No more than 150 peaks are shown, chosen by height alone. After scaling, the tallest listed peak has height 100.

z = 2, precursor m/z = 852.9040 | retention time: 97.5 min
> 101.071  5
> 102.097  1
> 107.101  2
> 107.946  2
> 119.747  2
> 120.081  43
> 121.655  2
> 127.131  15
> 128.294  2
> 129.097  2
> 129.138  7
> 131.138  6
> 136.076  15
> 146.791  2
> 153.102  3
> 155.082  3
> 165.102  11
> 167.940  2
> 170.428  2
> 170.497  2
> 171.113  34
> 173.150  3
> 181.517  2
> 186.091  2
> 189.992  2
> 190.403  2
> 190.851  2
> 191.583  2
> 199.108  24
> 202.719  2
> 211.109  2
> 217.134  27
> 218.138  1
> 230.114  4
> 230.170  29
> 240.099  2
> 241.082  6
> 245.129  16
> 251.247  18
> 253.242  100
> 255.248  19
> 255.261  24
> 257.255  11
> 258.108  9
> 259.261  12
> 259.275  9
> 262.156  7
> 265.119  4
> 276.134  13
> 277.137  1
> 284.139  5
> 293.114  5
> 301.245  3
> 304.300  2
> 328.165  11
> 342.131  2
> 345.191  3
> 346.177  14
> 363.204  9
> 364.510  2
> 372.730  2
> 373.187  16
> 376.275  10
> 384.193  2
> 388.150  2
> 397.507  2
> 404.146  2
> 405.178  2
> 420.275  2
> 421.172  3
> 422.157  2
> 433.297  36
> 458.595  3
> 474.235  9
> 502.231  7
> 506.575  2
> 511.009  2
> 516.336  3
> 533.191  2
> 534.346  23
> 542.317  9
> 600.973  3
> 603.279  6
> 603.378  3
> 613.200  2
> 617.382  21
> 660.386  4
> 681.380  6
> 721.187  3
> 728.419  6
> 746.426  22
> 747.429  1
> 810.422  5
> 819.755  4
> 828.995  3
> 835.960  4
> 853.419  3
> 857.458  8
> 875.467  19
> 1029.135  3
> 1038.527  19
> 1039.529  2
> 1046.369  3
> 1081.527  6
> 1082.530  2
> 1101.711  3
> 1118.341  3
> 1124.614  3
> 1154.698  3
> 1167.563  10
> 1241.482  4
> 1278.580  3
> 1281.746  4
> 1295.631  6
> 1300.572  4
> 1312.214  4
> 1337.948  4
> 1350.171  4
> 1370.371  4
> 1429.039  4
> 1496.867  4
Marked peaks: Q immonium at 101.071, F immonium at 120.081, reporter at 127.131, reporter at 129.138, reporter at 131.138, Y immonium at 136.076, a2 at 171.113, b2 at 199.108, cleaved tag at 230.170, b3-H2O at 328.165, b3 at 346.177, PFQ internal at 373.187, y1 at 376.275, EYE-H2O internal at 404.146, FQE internal at 405.178, QEY internal at 421.172, EYE internal at 422.157, y2 at 433.297, b4 at 474.235, PFQE internal at 502.231, y3-H2O at 516.336, y3 at 534.346, b5 at 603.279, y4-CH4SO at 617.382, y4 at 681.380, y5-CH4SO at 746.426, y5-CH4SO 13C at 747.429, y5 at 810.422, y6-CH4SO at 875.467, y7-CH4SO at 1038.527, y7-CH4SO 13C at 1039.529, y9-CH4SO at 1295.631
Suggested sequence: TPFQEYEEM[Oxidation]TGK[TMT6plex] (prob. 0.99)
Mods: oxidation on M9 and a TMT 6/10/11-plex tag on K12
Mass error: +1.1 ppm
Matched intensity: 45%
Cleavages seen: 9 of 11
From protein: Vitellinogen open beta-sheet domain-containing protein (MGAL_10B011716, A0A8B6HL13)
Protein positions: 1705-1716
Observed mass: 1703.793 Da
Order not shown by the fragments: T1-P2, Y6-E7

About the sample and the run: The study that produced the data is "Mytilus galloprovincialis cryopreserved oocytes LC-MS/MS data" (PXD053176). The material is from Mytilus galloprovincialis. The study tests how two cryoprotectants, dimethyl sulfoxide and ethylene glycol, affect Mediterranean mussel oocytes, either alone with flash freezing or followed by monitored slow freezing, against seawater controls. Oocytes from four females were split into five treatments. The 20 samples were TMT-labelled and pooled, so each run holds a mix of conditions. Protease: trypsin. Note that the instrument was LTQ Orbitrap Elite.